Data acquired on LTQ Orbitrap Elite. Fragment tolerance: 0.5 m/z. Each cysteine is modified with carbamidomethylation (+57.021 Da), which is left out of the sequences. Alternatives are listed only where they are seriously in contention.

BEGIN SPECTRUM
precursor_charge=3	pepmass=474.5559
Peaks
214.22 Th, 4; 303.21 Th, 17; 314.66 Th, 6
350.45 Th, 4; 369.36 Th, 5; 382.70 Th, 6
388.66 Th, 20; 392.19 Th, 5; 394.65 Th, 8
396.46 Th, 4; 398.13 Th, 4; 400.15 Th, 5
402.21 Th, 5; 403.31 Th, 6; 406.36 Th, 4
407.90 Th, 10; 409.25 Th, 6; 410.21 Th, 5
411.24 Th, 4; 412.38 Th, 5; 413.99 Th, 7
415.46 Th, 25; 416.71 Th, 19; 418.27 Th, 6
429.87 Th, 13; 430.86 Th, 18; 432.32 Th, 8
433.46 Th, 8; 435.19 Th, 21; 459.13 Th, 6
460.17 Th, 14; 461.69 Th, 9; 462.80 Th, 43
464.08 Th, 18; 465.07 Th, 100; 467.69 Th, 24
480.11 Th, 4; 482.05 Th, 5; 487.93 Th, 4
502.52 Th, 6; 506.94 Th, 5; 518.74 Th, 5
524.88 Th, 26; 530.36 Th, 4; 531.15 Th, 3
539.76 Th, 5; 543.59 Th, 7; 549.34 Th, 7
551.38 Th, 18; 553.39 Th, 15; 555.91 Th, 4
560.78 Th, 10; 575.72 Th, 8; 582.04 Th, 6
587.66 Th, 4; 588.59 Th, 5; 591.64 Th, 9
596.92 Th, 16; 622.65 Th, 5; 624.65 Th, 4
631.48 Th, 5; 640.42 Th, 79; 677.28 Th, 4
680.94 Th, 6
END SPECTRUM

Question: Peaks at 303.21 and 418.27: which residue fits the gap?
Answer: Here the gap is 115.06, a match for aspartate (D) with its residue mass of 115.03.

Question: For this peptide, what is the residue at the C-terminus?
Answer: Residue: arginine (R).

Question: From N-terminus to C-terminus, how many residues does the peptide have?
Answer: Length: 13 residues.

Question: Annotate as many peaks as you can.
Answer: 303.21: y2 +QR | 418.27: y3 +D | 524.88: y8^2 | 553.39: y9^2 +G | 596.92: y10^2 +S | 640.42: y11^2 +S | 388.66: b8-H2O^2 | 551.38: b11-H2O^2

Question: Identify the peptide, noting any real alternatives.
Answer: AASSGPRS(ph)PLDQR [very strong, 98%]

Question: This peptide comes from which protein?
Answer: Chromodomain-helicase-DNA-binding protein 1 (Chd1, P40201), residues 1671 to 1683.

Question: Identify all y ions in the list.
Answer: y2, y3, y8, y9, y10 and y11.

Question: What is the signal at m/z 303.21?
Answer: Assignment for m/z 303.21: y2, i.e. the last 2 residues (QR), charge 1+.